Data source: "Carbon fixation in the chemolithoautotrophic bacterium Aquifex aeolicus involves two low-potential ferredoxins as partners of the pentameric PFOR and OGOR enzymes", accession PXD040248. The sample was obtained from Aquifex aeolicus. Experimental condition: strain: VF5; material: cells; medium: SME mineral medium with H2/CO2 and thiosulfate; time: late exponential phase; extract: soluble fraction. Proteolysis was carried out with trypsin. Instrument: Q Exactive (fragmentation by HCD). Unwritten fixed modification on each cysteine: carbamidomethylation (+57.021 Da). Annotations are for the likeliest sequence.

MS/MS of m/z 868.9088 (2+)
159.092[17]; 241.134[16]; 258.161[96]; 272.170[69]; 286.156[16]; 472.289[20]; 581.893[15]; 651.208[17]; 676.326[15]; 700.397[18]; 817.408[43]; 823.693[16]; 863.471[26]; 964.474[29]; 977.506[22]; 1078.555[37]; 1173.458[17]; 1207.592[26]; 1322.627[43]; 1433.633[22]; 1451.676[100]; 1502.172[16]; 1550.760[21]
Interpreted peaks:
159.092: immonium W
258.161: a2
272.170: y2
286.156: b2
472.289: y4
700.397: y6
863.471: y7
977.506: y8
1078.555: y9
1207.592: y10
1322.627: y11
1433.633: y12-H2O
1451.676: y12
1550.760: y13
Assignment: WVEDETNYEVSIPR
Confidence in the match: confident, 99%
Runners-up: none close
Molecular formula: C77H113N19O27 | Monoisotopic mass: 1735.8053 Da | Precursor error: -1.3 ppm | Explained intensity: 74% | Bonds covered: 10 of 13 | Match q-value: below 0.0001 | Species: Aquifex aeolicus | Neutral mass: 1735.803 Da | Residues whose order the peaks leave open: E9-V10, S11-I12, P13-R14